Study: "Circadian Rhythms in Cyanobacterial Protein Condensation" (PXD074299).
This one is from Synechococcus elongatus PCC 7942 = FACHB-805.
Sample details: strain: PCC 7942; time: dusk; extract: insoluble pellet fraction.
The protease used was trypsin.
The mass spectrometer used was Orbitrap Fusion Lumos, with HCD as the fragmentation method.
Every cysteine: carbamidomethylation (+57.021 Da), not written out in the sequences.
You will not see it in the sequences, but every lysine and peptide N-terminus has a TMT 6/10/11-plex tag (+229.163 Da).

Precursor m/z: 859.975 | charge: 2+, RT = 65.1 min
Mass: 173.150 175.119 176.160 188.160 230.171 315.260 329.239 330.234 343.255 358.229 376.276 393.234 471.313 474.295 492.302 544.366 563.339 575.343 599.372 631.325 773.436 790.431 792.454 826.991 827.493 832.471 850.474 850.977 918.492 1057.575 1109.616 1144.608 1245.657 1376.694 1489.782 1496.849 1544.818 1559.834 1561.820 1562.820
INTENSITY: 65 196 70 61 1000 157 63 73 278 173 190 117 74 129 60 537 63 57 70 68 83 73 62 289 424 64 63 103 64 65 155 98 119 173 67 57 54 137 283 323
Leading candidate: LMTSGAQGTNAAVIR
Conf.: 0.99
Mods: only the fixed ones
Elemental formula: C69[13C]4H128N21[15N]O23S
Intensity explained: 40%
Backbone bonds with an ion: 7 of 14
Protein's organism: Synechococcus elongatus
Observed mass: 1717.935 Da
Order not fixed by the main ion series: G5-A6, G8-I14
Peak assignments: 175.119 [y1] | 230.171 [tag ion] | 315.260 [a1] | 343.255 [b1] | 474.295 [b2] | 575.343 [b3] | 790.431 [b6] | 850.977 [p-H2O++] | 918.492 [b7] | 1057.575 [y11] | 1144.608 [y12] | 1245.657 [y13] | 1376.694 [y14]